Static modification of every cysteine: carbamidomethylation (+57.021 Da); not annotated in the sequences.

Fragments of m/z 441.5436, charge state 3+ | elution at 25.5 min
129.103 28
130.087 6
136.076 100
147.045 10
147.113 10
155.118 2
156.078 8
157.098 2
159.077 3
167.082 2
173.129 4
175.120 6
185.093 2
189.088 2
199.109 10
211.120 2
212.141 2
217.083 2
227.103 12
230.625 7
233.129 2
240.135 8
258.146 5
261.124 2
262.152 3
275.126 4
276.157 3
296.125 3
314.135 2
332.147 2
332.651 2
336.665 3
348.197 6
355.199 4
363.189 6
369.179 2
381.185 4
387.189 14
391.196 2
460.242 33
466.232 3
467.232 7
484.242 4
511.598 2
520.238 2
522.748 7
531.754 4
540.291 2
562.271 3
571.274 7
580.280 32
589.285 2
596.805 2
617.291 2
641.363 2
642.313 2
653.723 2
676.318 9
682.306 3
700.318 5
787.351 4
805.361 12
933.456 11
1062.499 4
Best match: YPEKESEPSEK
Est. probability: 99%
Mods: none | Theoretical neutral mass: 1321.6038 Da | Precursor mass error: +3.9 ppm | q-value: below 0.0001 | Protein: E3 ubiquitin-protein ligase RBBP6 (RBBP6, Q7Z6E9)
Ions assigned:
129.103 28 y_1-H2O
130.087 6 y_1-NH3
136.076 100 imm Y
147.045 10 n/a
147.113 10 y_1
155.118 2 n/a
156.078 8 n/a
157.098 2 int. PS-CO
159.077 3 n/a
167.082 2 int. PS-H2O
173.129 4 n/a
175.120 6 n/a
185.093 2 int. PS
189.088 2 int. ES-CO
199.109 10 int. PE-CO
211.120 2 n/a
212.141 2 n/a
217.083 2 int. ES
227.103 12 int. PE
230.625 7 y_4++
233.129 2 a_2
240.135 8 n/a
258.146 5 y_2-H2O
261.124 2 b_2
262.152 3 n/a
275.126 4 n/a
276.157 3 y_2
296.125 3 int. SEP-H2O
314.135 2 int. SEP
332.147 2 n/a
332.651 2 n/a
336.665 3 n/a
348.197 6 n/a
355.199 4 int. PEK
363.189 6 y_3
369.179 2 n/a
381.185 4 n/a
387.189 14 y_10+++
391.196 2 n/a
460.242 33 y_4
466.232 3 n/a
467.232 7 y_8++
484.242 4 int. PEKE
511.598 2 n/a
520.238 2 n/a
522.748 7 y_9-H2O++
531.754 4 y_9++
540.291 2 n/a
562.271 3 n/a
571.274 7 y_5-H2O
580.280 32 y_10++
589.285 2 y_5
596.805 2 n/a
617.291 2 n/a
641.363 2 n/a
642.313 2 n/a
653.723 2 n/a
676.318 9 y_6
682.306 3 n/a
700.318 5 int. PEKESE
787.351 4 y_7-H2O
805.361 12 y_7
933.456 11 y_8
1062.499 4 y_9

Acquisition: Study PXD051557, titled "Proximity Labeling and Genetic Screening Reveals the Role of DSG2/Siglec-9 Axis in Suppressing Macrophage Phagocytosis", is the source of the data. The sample was obtained from Homo sapiens. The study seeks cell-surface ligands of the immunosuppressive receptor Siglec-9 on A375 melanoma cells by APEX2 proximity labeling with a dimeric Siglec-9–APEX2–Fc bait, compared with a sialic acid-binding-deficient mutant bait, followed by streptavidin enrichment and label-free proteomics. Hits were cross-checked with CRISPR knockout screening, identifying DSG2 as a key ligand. Recorded for this sample: strain: A375 melanoma cell line; material: cells; extract: streptavidin enrichment of biotinylated proteins. Digestion enzyme: trypsin. Run on Q Exactive, fragmented with HCD.